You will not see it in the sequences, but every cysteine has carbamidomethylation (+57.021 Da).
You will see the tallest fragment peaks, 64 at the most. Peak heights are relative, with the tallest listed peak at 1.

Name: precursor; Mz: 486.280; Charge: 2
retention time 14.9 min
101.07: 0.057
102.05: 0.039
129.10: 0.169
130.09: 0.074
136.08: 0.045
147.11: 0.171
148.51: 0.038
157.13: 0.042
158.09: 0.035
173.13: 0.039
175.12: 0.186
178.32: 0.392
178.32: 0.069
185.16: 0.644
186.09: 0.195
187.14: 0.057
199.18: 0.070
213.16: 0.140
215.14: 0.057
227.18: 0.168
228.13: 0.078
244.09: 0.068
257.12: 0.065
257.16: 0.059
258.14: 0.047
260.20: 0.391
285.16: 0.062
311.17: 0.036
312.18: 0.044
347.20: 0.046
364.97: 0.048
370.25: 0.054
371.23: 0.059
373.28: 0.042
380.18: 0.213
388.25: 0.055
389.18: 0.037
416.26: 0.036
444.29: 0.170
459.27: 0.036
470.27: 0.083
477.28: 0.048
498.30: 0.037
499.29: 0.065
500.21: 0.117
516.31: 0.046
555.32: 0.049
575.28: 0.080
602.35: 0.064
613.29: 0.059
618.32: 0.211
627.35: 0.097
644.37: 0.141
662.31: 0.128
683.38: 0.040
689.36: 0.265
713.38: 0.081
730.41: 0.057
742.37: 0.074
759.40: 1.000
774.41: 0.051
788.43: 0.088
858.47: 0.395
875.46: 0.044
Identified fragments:
- 147.11: y1 +K
- 260.20: y2 +L
- 388.25: y3 +Q
- 516.31: y4 +Q
- 644.37: y5 +Q
- 759.40: y6 +D
- 858.47: y7 +V
- 213.16: b2 +IV
- 129.10: y1-H2O
- 130.09: y1-NH3
- 370.25: y3-H2O
- 371.23: y3-NH3
- 498.30: y4-H2O
- 499.29: y4-NH3
- 627.35: y5-NH3
- 742.37: y6-NH3
- 185.16: a2
- 244.09: int. DQ
- 257.12: int. QQ
- 500.21: int. DQQQ
- 101.07: imm Q
Sequence: IVDQQQLK
Certainty: very strong
Modified residues: none
Theoretical neutral mass: 970.5447 Da
Share of listed intensity explained: 51%
Cleavages seen: 7 of 7
Observed mass: 970.545 Da

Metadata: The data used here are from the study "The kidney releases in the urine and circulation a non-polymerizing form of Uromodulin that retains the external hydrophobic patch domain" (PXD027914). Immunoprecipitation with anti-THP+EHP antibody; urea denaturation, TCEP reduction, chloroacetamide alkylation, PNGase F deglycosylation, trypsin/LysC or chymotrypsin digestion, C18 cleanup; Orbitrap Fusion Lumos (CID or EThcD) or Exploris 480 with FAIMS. Conditions of this sample: organism: Homo sapiens; method: Orbitrap Fusion Lumos, trypsin digest, EThcD. Cleaved with trypsin. MS2 fragmentation method: HCD.